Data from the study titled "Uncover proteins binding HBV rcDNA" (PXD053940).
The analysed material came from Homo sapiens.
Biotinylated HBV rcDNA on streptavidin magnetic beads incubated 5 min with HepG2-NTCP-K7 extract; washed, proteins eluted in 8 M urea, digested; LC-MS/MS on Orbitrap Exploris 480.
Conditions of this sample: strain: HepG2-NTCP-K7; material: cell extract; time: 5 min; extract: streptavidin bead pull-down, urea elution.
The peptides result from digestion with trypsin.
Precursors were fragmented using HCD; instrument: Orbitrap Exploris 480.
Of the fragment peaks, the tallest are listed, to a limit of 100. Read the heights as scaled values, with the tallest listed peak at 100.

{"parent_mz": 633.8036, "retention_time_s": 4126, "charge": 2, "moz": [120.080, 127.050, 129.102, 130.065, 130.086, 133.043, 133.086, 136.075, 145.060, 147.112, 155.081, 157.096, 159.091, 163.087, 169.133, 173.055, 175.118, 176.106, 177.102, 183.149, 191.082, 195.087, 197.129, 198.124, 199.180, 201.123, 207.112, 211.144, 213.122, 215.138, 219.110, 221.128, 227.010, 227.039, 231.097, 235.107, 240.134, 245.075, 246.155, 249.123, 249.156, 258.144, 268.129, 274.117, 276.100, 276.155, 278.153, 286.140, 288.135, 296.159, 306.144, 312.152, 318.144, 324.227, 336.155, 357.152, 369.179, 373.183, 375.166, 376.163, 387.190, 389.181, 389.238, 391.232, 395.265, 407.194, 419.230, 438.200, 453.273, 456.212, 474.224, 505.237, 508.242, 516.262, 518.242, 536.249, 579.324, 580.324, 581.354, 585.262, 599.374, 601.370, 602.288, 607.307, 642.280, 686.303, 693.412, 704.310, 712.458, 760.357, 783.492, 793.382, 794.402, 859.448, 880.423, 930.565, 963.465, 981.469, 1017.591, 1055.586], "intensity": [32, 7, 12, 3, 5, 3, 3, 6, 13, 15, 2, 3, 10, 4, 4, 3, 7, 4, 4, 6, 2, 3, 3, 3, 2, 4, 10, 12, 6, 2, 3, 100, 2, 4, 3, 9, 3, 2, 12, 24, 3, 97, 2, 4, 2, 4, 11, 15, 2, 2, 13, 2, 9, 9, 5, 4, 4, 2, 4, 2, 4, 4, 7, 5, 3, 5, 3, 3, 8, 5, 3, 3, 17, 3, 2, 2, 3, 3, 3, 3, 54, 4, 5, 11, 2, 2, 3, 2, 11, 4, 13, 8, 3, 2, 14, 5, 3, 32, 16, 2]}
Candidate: (cam)-DLTSWVTEMK 0.80 / D(cam)LTSWVTEMK 0.05
The fragments leave the site open.
Peak annotations, taking the likeliest candidate:
129.102  y1-H2O
130.086  y1-NH3
145.060  a1
147.112  y1
159.091  Imm-W
173.055  b1
258.144  a2
268.129  b2-H2O
278.153  y2
286.140  b2
369.179  b3-H2O
375.166  int. TSW
387.190  b3
389.181  y3-H2O
407.194  y3
456.212  b4-H2O
474.224  b4
508.242  y4
607.307  y5
642.280  b5-H2O
793.382  y6
880.423  y7
963.465  y8-H2O
981.469  y8